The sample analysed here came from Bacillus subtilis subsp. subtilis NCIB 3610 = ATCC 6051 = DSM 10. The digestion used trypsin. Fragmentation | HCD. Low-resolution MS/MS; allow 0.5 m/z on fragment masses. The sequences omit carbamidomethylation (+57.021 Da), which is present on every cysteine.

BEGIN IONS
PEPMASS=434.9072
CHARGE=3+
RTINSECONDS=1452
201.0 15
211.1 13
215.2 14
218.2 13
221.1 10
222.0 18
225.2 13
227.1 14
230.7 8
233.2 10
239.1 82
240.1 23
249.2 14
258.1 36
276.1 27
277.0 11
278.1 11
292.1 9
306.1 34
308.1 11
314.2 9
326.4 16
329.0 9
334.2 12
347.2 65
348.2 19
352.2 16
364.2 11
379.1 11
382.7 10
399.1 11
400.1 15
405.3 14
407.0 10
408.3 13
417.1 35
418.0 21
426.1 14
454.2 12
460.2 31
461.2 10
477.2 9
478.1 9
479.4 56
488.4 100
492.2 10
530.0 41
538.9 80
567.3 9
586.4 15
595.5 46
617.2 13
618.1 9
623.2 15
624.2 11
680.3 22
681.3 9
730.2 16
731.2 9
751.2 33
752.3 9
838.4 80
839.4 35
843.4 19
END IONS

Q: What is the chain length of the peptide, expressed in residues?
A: The peptide is 12 residues long.

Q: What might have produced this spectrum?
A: LITHSGAYIAEK (prob. 0.99)

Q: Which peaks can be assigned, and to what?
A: 227.1: b2; 230.7: y4^2+; 233.2: b4^2+; 276.1: y2; 347.2: y3; 460.2: y4; 461.2: y4 isotope; 488.4: y9^2+; 538.9: y10^2+; 595.5: y11^2+; 623.2: y5; 680.3: b7; 681.3: b7 isotope; 751.2: y7; 752.3: y7 isotope; 838.4: y8; 839.4: y8 isotope; 843.4: b8

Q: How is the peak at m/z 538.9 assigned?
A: At m/z 538.9: y10^2+, corresponding to the last 10 residues (THSGAYIAEK), charge 2+.